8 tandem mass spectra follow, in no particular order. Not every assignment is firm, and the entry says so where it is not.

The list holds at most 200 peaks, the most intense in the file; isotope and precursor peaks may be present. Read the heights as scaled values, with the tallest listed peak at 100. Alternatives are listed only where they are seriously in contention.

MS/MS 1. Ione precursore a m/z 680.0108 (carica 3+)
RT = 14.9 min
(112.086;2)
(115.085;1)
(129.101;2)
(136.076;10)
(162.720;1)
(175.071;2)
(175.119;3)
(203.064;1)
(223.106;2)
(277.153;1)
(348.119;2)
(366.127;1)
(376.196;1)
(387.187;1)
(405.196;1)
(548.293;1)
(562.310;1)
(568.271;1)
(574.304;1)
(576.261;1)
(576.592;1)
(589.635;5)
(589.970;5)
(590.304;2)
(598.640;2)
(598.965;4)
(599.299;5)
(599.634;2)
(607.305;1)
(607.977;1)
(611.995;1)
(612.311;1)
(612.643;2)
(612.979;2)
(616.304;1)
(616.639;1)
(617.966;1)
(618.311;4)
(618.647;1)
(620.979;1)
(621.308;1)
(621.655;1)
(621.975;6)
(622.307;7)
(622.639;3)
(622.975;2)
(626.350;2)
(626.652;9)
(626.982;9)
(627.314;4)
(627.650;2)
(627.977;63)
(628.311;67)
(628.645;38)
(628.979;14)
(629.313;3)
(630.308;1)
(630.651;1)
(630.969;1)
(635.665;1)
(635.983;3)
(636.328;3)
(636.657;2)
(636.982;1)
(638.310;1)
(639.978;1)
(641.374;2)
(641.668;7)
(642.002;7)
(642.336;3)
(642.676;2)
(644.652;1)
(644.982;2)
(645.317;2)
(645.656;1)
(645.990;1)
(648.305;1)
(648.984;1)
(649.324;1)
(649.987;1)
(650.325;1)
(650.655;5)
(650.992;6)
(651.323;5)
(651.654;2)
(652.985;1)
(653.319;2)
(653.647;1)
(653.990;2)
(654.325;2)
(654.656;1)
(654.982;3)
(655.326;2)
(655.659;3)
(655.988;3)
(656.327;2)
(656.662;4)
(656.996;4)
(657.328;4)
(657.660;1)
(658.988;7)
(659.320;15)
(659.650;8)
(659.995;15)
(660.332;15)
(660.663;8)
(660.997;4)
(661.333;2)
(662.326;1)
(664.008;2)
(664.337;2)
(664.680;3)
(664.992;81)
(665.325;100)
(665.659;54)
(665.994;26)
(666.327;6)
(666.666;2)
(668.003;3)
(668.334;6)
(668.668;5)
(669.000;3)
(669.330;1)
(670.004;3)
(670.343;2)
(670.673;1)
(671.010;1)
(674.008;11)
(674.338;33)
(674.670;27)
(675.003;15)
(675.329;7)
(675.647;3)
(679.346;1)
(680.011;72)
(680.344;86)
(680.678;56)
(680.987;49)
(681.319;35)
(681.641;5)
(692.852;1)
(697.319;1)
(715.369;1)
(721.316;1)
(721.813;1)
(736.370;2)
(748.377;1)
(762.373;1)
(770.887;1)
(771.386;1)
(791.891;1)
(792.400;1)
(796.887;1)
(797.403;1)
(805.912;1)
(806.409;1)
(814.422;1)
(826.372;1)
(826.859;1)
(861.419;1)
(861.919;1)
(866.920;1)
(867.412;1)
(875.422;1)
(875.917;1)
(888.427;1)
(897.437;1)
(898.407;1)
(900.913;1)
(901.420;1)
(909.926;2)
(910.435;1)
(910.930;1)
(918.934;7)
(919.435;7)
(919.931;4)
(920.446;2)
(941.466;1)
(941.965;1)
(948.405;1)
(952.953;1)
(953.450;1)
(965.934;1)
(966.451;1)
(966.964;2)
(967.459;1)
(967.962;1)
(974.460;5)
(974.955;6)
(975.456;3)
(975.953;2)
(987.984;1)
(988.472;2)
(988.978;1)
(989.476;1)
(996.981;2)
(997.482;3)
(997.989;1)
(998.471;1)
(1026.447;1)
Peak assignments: no ion series assigned
Candidates, best first: unknown

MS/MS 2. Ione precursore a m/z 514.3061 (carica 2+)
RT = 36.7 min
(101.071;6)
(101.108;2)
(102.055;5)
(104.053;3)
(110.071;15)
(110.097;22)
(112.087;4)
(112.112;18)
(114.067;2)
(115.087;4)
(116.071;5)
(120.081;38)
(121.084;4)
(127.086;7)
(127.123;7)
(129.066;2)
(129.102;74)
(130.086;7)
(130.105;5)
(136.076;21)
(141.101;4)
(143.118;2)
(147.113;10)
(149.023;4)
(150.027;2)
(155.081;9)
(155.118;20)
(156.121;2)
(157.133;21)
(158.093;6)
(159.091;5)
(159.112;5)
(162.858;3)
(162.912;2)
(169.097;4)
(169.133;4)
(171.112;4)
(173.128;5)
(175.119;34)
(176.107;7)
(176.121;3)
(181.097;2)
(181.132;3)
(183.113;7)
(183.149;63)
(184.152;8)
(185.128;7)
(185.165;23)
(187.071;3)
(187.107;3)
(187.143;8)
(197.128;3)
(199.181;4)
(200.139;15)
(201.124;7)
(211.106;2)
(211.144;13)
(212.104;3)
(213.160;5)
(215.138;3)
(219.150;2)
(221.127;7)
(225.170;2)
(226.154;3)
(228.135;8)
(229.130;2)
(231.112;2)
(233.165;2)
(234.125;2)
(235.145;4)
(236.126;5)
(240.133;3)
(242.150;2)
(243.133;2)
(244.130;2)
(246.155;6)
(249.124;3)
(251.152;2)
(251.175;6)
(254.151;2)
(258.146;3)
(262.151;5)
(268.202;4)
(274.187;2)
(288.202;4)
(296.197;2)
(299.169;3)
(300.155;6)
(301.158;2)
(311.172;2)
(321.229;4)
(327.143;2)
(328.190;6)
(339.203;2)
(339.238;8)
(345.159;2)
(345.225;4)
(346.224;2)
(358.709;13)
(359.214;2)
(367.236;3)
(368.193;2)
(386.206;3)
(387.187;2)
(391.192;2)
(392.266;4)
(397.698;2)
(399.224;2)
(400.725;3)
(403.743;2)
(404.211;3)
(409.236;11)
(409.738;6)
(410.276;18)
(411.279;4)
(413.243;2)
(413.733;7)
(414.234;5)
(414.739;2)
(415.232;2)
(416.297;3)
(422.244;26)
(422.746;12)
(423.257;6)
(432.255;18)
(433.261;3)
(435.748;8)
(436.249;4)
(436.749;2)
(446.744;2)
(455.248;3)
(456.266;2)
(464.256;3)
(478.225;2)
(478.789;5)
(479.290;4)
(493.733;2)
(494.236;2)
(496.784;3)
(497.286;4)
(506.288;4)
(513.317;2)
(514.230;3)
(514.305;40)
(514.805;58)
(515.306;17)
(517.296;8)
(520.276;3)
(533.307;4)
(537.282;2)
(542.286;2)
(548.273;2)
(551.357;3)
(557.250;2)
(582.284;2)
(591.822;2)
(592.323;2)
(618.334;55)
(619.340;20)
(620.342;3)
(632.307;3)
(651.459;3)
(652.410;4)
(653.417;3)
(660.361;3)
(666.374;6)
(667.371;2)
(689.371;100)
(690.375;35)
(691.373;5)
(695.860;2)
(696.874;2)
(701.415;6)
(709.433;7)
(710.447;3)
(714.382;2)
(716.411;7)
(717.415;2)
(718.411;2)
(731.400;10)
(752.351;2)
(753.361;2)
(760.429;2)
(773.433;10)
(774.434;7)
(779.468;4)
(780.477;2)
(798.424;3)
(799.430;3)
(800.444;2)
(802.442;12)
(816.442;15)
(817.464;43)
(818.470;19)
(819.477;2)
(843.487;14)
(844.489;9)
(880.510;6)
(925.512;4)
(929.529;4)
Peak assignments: y(1) +R (175.119), y(2) +A (246.155), y(3) +V (345.225), y(4) +S (432.255), y(5) +W (618.334), y(6) +A (689.371), y(7) +K (817.464), y(7)++ (409.236), b(2) +(+26)-AL (211.144), b(3) +K (339.238), b(4) +A (410.276), y(1)-NH3 (158.093), y(2)-NH3 (229.130), y(7)-NH3 (800.444), y(7)-NH3++ (400.725), b(3)-H2O (321.229), b(4)-H2O (392.266), b(4)-NH3++ (197.128), a(2) (183.149), parent++ (514.305), internal SVA-H2O (240.133), internal SVA (258.146), immonium K (101.108), immonium R-NH3 (112.087), immonium W (159.091), y(1) 13C (176.121), a(2) 13C (184.152), y(7)++ 13C (409.738), b(4) 13C (411.279), y(4) 13C (433.261), y(5) 13C (619.340), y(5) 13C2 (620.342), y(6) 13C (690.375), y(6) 13C2 (691.373), y(7) 13C (818.470), y(7) 13C2 (819.477)
Candidates, best first:
* (+26)-ALKAWSVAR, probability 0.60

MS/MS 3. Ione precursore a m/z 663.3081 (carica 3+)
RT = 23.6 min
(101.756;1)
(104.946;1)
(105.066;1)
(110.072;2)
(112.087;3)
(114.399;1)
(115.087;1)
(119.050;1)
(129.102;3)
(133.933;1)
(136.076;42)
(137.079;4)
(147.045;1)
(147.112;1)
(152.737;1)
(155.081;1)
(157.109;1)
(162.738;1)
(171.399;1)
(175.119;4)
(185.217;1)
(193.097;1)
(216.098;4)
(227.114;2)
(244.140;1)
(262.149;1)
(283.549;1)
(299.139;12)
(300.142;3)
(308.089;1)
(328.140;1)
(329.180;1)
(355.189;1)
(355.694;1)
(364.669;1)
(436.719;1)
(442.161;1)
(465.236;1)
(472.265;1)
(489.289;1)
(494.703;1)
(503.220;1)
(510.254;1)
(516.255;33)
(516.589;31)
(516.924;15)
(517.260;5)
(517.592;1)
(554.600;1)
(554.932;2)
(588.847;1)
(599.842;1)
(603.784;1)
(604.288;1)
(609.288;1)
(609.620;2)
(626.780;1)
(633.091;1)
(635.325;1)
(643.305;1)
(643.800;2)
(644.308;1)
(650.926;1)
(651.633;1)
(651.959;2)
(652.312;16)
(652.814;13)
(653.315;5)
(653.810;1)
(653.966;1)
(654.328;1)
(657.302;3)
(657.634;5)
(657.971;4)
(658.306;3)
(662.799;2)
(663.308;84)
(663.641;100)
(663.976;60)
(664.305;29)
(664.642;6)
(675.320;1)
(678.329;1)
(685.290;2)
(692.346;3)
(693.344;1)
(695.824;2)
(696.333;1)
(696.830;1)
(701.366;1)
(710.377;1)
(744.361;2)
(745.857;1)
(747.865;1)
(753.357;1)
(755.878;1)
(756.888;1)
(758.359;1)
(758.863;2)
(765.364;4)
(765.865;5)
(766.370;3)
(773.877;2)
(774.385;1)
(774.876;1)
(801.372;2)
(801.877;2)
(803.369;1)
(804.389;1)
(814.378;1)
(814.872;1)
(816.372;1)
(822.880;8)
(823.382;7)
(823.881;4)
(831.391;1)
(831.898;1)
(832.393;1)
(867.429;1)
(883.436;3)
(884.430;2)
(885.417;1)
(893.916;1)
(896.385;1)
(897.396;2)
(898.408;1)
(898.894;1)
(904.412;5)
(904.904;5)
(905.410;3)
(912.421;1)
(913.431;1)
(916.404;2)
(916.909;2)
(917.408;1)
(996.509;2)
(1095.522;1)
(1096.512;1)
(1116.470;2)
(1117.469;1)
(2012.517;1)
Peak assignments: y(1) +R (175.119), y(2) +S (262.149), y(4) +GR(me) (489.289), y(6)++ +GY (355.189), y(7)++ +Y (436.719), y(8)++ +G (465.236), y(11)++ +GGY (603.784), y(12)++ +P (652.312), y(14)++ +SR (773.877), y(14)+++ (516.255), y(15)++ +D (831.391), b(3) +YYD (442.161), b(5) +SR (685.290), b(8) +PGG (896.385), b(10) +YG (1116.470), y(1)-H2O (157.109), y(2)-H2O (244.140), y(4)-NH3 (472.265), y(5)-NH3 (635.325), y(6)-NH3 (692.346), y(8)-NH3 (912.421), y(12)-H2O++ (643.305), y(12)-NH3++ (643.800), y(14)-NH3++ (765.364), y(15)-NH3++ (822.880), y(16)-NH3++ (904.412), b(16)-NH3++ (898.894), a(2) (299.139), parent-H2O+++ (657.302), parent-NH3+++ (657.634), parent+++ (663.308), internal PG (155.081), immonium R-NH3 (112.087), immonium Y (136.076), immonium Y 13C (137.079), a(2) 13C (300.142), y(6)++ 13C (355.694), y(14)+++ 13C (516.589), y(14)+++ 13C2 (516.924), y(14)+++ 13C3 (517.260), y(11)++ 13C (604.288), y(12)-NH3++ 13C (644.308), y(12)++ 13C (652.814), y(12)++ 13C2 (653.315), y(12)++ 13C3 (653.810), parent-NH3+++ 13C (657.971), parent-NH3+++ 13C2 (658.306), parent+++ 13C (663.641), parent+++ 13C2 (663.976), parent+++ 13C3 (664.305), y(6)-NH3 13C (693.344), y(14)-NH3++ 13C (765.865), y(14)-NH3++ 13C2 (766.370), y(14)++ 13C (774.385), y(15)-NH3++ 13C (823.382), y(15)-NH3++ 13C2 (823.881), y(15)++ 13C (831.898), y(15)++ 13C2 (832.393), b(10) 13C (1117.469)
Candidates, best first:
* YYDSRPGGYGYGYGR(me)SR, probability 0.85
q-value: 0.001

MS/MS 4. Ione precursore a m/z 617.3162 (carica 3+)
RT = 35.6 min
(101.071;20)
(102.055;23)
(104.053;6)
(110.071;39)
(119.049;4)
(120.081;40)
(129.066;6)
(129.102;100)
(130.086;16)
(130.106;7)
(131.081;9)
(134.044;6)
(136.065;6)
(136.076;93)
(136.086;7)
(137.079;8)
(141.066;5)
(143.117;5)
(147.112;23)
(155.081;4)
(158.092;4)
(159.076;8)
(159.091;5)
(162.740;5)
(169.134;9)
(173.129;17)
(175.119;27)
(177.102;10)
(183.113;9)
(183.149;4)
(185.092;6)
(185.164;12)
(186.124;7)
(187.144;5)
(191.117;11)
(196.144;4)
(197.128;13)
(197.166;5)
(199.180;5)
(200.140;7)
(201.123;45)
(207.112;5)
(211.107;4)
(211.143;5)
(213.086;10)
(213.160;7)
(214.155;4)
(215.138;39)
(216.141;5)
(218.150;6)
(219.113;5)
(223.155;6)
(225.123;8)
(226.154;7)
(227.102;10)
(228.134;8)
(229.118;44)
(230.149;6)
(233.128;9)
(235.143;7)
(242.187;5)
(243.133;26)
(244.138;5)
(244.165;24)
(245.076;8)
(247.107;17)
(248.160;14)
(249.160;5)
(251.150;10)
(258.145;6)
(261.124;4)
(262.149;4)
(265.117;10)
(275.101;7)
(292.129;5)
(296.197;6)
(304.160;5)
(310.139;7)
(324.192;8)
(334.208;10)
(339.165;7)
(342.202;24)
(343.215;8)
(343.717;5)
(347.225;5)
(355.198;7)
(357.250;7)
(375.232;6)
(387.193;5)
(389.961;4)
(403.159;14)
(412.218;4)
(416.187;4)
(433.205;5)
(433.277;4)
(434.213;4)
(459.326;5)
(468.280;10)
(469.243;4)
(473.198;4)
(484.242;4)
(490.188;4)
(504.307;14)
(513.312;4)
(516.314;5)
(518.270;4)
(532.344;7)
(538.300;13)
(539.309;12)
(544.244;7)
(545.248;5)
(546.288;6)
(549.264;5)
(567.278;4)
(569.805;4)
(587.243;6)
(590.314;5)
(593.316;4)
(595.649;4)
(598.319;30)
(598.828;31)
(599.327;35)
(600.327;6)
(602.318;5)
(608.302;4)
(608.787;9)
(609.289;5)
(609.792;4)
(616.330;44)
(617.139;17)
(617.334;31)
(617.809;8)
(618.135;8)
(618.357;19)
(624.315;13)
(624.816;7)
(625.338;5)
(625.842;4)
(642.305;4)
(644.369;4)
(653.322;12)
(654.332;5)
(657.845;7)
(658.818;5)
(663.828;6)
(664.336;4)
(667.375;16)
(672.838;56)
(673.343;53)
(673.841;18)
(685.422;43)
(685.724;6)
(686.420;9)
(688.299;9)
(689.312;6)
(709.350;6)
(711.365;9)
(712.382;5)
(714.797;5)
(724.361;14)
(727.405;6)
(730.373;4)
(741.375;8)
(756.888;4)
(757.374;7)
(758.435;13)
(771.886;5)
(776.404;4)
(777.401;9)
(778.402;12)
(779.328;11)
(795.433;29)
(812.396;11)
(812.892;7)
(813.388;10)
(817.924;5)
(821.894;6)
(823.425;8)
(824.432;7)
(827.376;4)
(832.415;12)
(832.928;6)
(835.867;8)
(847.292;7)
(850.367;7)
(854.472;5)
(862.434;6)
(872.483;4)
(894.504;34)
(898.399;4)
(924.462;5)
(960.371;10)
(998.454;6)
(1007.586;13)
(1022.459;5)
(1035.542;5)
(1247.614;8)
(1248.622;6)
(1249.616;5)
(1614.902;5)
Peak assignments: y(1) +K (147.112), y(2) +T (248.160), y(3) +V (347.225), y(5) +GK (532.344), y(7) +PE (758.435), y(8) +N (872.483), y(9) +Y (1035.542), y(11) +PD (1247.614), y(11)++ (624.315), y(12)++ +P (672.838), b(2) +EL (243.133), b(3) +V (342.202), b(5) +YP (602.318), y(1)-H2O (129.102), y(1)-NH3 (130.086), y(2)-H2O (230.149), y(8)-H2O (854.472), y(10)-NH3++ (567.278), b(2)-H2O (225.123), b(3)-H2O (324.192), a(1) (102.055), a(2) (215.138), internal PPD (310.139), internal PEGK (412.218), internal YPPD (473.198), internal PDYN (490.188), internal PPDYN (587.243), immonium Y (136.076), y(1)-H2O 13C (130.106), immonium Y 13C (137.079), a(2) 13C (216.141), b(2) 13C (244.138), y(11)++ 13C (624.816), y(12)++ 13C (673.343), y(12)++ 13C2 (673.841), y(11) 13C (1248.622), y(11) 13C2 (1249.616)
Candidates, best first:
* ELVYPPDYNPEGKVTK as its M+1 isotope, probability 0.99
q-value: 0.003

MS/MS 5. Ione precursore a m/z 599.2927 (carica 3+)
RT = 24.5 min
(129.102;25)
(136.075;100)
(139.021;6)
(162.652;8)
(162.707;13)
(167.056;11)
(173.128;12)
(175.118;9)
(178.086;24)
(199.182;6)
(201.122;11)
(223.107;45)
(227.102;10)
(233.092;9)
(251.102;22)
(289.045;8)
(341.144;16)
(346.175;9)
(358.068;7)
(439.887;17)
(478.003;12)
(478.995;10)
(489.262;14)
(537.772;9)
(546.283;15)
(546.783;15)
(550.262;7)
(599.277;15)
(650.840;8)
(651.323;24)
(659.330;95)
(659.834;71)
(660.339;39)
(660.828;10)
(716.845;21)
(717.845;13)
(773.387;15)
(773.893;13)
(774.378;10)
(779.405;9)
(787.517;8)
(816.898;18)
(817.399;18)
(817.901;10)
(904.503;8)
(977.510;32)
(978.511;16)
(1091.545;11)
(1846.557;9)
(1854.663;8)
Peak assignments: y(1) +R (175.118), y(5) (651.323), y(6) +K (779.405), y(8) +PT (977.510), y(8)++ (489.262), y(9) +N (1091.545), y(9)++ (546.283), y(11)++ +PE (659.330), y(12)++ +D (716.845), y(13)++ +L (773.387), y(14)++ +S (816.898), b(2) +YS (251.102), y(9)-NH3++ (537.772), b(2)-H2O (233.092), b(3)-H2O (346.175), a(2) (223.107), internal SL-CO (173.128), internal SL (201.122), internal PE (227.102), internal PEN (341.144), immonium Y (136.075), y(9)++ 13C (546.783), y(11)++ 13C (659.834), y(11)++ 13C2 (660.339), y(13)++ 13C (773.893), y(14)++ 13C (817.399), y(14)++ 13C2 (817.901), y(8) 13C (978.511)
Candidates, best first:
* YSLDPENPTKSC(cam)K(me)SR, probability 0.85
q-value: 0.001

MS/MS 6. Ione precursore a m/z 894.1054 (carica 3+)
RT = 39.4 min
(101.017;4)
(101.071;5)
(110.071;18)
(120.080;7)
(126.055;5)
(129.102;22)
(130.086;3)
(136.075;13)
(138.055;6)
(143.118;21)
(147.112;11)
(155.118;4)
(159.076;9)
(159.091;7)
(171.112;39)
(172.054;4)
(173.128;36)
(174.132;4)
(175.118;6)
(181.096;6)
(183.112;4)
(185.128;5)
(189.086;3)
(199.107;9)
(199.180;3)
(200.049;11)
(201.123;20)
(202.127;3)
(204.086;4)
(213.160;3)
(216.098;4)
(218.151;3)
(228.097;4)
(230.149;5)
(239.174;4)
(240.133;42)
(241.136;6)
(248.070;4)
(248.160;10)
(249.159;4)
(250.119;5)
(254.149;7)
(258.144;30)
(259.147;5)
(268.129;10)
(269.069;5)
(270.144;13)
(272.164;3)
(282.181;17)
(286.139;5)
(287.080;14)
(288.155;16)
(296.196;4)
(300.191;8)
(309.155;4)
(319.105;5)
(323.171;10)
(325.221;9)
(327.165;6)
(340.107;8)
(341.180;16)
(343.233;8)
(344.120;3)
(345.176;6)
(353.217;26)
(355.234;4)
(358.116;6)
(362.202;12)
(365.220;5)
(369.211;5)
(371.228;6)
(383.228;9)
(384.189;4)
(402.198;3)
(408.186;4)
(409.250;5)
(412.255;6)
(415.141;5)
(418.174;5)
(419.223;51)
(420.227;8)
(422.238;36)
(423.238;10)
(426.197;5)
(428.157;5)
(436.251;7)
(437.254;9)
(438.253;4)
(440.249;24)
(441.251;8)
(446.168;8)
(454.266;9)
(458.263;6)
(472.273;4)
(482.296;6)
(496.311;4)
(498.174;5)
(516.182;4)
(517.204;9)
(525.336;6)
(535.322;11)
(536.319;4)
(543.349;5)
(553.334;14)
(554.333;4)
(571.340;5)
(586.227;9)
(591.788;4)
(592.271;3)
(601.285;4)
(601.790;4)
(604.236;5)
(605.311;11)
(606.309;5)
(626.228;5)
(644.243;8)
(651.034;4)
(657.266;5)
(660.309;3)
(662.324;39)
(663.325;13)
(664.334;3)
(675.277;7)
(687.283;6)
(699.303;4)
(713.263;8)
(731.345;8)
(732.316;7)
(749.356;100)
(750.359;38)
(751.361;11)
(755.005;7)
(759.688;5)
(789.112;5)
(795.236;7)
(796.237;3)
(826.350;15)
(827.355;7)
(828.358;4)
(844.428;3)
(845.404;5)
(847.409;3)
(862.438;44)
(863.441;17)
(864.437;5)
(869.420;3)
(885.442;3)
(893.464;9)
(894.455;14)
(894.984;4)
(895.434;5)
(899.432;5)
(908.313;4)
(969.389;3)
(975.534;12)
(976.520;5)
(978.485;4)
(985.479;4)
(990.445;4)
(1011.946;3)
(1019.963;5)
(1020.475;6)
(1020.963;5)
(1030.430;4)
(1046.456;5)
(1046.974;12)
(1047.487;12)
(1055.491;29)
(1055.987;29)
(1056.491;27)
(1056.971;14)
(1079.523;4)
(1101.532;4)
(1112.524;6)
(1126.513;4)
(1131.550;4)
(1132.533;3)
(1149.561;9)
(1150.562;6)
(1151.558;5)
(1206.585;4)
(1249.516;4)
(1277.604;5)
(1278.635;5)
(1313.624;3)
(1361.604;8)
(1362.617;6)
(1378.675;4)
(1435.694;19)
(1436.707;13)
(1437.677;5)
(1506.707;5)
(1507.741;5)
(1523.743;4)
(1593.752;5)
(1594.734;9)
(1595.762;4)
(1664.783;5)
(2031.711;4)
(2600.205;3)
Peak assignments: y(1) +K (147.112), y(2) +T (248.160), y(3) +N (362.202), y(4) +G (419.223), y(6) +GW (662.324), y(7) +S (749.356), y(8) +I (862.438), y(10) +C(pam)L (1149.561), y(12) +TQ (1378.675), y(13) +G (1435.694), y(15) +SA (1593.752), y(20)++ (1055.491), b(2) +VA (171.112), b(3) +S (258.144), b(4) +I (371.228), b(5) +S (458.263), b(6) +L (571.340), y(1)-H2O (129.102), y(1)-NH3 (130.086), y(3)-NH3 (345.176), y(4)-NH3 (402.198), y(7)-H2O (731.345), y(8)-H2O (844.428), y(10)-H2O (1131.550), y(10)-NH3 (1132.533), y(20)-NH3++ (1046.974), b(3)-H2O (240.133), b(4)-H2O (353.217), b(5)-H2O (440.249), b(6)-H2O (553.334), a(2) (143.118), a(3) (230.149), a(4) (343.233), a(6) (543.349), internal AS (159.076), internal SI-CO (173.128), internal PT-H2O (181.096), internal SI-H2O (183.112), internal TS (189.086), internal PT (199.107), internal SI (201.123), internal NT (216.098), internal SC(cam) (248.070), internal PTS-H2O (268.129), internal SIS-H2O (270.144), internal PTS (286.139), internal SIS (288.155), internal SC(cam)A (319.105), internal PTSC(cam) (446.168), internal PTSC(cam)A (517.204), internal PTSC(cam)AS (604.236), immonium Q (101.071), immonium W (159.091), internal SI-CO 13C (174.132), internal SI 13C (202.127), b(3)-H2O 13C (241.136), b(3) 13C (259.147), y(4) 13C (420.227), b(5)-H2O 13C (441.251), b(6)-H2O 13C (554.333), y(6) 13C (663.325), y(6) 13C2 (664.334), y(7) 13C (750.359), y(7) 13C2 (751.361), y(8) 13C (863.441), y(8) 13C2 (864.437), y(20)++ 13C (1055.987), y(20)++ 13C2 (1056.491), y(10) 13C (1150.562), y(10) 13C2 (1151.558), y(13) 13C (1436.707)
Candidates, best first:
* VASISLPTSC(cam)ASAGTQC(pam)LISGWGNTK, probability 0.75

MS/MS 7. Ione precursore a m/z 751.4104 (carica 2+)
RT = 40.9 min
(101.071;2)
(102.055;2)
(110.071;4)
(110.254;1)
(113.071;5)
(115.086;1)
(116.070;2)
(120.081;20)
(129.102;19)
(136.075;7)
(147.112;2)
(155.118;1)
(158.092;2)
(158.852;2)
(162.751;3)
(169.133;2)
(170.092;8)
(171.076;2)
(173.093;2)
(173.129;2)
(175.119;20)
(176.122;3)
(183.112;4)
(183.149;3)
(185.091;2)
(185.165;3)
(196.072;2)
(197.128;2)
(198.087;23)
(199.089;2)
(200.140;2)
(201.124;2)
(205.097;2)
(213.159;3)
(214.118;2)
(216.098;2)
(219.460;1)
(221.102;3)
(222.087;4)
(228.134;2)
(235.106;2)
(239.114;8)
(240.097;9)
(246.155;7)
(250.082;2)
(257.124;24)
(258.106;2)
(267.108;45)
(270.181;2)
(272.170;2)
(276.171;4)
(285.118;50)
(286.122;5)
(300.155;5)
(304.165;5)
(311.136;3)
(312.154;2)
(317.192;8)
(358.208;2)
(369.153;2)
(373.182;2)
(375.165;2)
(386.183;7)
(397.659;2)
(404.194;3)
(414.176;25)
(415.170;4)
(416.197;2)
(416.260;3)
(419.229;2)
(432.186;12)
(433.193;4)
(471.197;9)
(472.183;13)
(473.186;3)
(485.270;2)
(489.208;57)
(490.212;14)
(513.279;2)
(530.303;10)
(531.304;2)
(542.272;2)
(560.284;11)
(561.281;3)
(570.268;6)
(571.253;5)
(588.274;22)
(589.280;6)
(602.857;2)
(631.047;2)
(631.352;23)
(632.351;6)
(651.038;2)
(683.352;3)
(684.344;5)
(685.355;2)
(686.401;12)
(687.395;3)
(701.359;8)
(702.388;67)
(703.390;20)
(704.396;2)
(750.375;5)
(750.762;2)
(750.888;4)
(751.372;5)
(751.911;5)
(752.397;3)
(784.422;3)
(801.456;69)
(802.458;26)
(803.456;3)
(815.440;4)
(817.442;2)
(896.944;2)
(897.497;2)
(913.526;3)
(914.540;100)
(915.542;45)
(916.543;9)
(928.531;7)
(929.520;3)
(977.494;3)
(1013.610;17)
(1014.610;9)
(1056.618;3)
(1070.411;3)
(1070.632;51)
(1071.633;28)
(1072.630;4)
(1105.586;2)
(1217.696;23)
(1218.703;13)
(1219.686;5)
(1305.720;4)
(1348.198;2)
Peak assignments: y(1) +R (175.119), y(2) +A (246.155), y(3) +A (317.192), y(4) +V (416.260), y(5) +N (530.303), y(6) +T (631.352), y(7) +A (702.388), y(8) +V (801.456), y(9) +L (914.540), y(10) +V (1013.610), y(11) +G (1070.632), y(12) +F (1217.696), b(2) +(+26)-NG (198.087), b(3) +S (285.118), b(4) +F (432.186), b(5) +G (489.208), b(6) +V (588.274), b(7) +L (701.359), y(1)-NH3 (158.092), y(5)-NH3 (513.279), y(8)-NH3 (784.422), b(3)-H2O (267.108), b(4)-H2O (414.176), b(5)-H2O (471.197), b(5)-NH3 (472.183), b(6)-H2O (570.268), b(6)-NH3 (571.253), b(7)-H2O (683.352), a(1) (113.071), a(2) (170.092), a(3) (257.124), a(4) (404.194), a(6) (560.284), internal AT (173.093), internal VL-CO (185.165), internal FG (205.097), internal VL (213.159), internal NV (214.118), internal TN (216.098), internal SF (235.106), internal GVL (270.181), internal FGV (304.165), immonium F (120.081), y(1) 13C (176.122), b(2) 13C (199.089), b(3) 13C (286.122), b(4) 13C (433.193), b(5)-NH3 13C (473.186), b(5) 13C (490.212), y(5) 13C (531.304), b(6) 13C (589.280), y(6) 13C (632.351), y(7) 13C (703.390), y(7) 13C2 (704.396), y(8) 13C (802.458), y(8) 13C2 (803.456), y(9) 13C (915.542), y(9) 13C2 (916.543), y(10) 13C (1014.610), y(11) 13C (1071.633), y(11) 13C2 (1072.630), y(12) 13C (1218.703)
Candidates, best first:
* (+26)-NGSFGVLVATNVAAR, probability 0.80

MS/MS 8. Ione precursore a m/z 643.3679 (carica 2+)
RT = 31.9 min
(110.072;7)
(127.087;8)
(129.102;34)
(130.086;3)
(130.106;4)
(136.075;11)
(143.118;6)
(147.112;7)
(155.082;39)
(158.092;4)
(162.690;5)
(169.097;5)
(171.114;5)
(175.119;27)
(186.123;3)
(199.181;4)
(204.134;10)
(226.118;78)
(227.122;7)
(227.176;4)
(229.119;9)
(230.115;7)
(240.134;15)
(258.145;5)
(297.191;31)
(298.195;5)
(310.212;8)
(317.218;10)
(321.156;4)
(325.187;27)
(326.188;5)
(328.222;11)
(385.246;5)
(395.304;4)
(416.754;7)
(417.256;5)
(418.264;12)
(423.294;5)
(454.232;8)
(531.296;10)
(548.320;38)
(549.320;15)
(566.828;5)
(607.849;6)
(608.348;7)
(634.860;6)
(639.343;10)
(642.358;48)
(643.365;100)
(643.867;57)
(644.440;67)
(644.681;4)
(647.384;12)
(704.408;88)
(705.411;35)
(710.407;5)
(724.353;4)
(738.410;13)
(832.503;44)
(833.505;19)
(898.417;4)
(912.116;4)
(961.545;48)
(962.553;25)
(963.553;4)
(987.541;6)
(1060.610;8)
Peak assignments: y(1) +R (175.119), y(4) +PLY (548.320), y(5) +V (647.384), y(6) +G (704.408), y(7) +K (832.503), y(7)++ (416.754), y(8) +E (961.545), y(9) +V (1060.610), b(2) +(+26)-AG (155.082), b(3) +A (226.118), b(4) +V (325.187), b(5) +E (454.232), b(7) +KG (639.343), b(8) +V (738.410), y(1)-NH3 (158.092), y(2)-NH3 (321.156), y(4)-NH3 (531.296), a(2) (127.087), a(4) (297.191), parent-NH3++ (634.860), parent++ (643.365), internal AV-CO (143.118), internal AV (171.114), internal KG (186.123), internal VE (229.119), internal EK-H2O (240.134), internal EK (258.145), internal VPL (310.212), immonium Y (136.075), b(3) 13C (227.122), a(4) 13C (298.195), b(4) 13C (326.188), y(7)++ 13C (417.256), y(4) 13C (549.320), parent++ 13C (643.867), y(6) 13C (705.411), y(7) 13C (833.505), y(8) 13C (962.553), y(8) 13C2 (963.553)
Candidates, best first:
* (+26)-AGAVEKGVPLYR, probability 0.80

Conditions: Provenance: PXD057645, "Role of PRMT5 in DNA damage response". The sample under study is from Homo sapiens. Sample details: treatment: untreated. The protein sample was treated with trypsin for digestion. Peptides were fragmented with HCD and the spectra were recorded on Orbitrap Exploris 240.